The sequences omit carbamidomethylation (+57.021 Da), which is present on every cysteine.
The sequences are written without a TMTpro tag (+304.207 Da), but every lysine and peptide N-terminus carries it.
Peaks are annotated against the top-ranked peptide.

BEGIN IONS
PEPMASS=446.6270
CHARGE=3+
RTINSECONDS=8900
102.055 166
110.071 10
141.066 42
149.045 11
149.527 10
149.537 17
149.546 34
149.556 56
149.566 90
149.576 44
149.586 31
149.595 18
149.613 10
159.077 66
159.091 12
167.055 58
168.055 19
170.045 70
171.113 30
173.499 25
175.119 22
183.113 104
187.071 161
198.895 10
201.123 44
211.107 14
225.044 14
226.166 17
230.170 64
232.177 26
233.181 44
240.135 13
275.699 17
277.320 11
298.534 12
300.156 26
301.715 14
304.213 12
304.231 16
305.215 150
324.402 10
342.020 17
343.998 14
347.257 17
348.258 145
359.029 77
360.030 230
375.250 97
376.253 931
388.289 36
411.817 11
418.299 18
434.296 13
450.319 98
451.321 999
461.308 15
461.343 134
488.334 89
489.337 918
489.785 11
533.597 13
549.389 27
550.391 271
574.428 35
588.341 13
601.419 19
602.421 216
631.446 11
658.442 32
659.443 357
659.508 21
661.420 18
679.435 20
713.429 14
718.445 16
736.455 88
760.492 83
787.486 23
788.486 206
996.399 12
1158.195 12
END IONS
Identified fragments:
- 451.321: y_1 +K
- 226.166: y_1^2
- 550.391: y_2 +V
- 275.699: y_2^2
- 679.435: y_3 +E
- 736.455: y_4 +G
- 376.253: b_1 +A
- 489.337: b_2 +I
- 602.421: b_3 +L
- 659.443: b_4 +G
- 788.486: b_5 +E
- 434.296: y_1-NH3
- 661.420: y_3-H2O
- 718.445: y_4-H2O
- 348.258: a_1
- 461.343: a_2
- 574.428: a_3
- 631.446: a_4
- 760.492: a_5
- 159.077: int GE-CO
- 171.113: int LG
- 187.071: int GE
- 300.156: int LGE
- 102.055: imm. E
- 305.215: whole tag
Top candidate: AILGEVK (99%)
Mods: only the fixed ones; Chemical formula: C49[13C]14H110N10[15N]4O16; Mass error: +1.2 ppm; Matched intensity: 73%; Cleavages seen: 6 of 6; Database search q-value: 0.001; Protein: Elongation factor 1-gamma (Eef1g, Q9D8N0); Residues: 202-208; Measured neutral mass: 1336.859 Da; Order not fixed by the main ion series: none

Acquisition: Material from Mus musculus was analysed. Enzymatic digestion was performed using trypsin. The peptide ions were fragmented by HCD; the mass spectrometer was Orbitrap Fusion.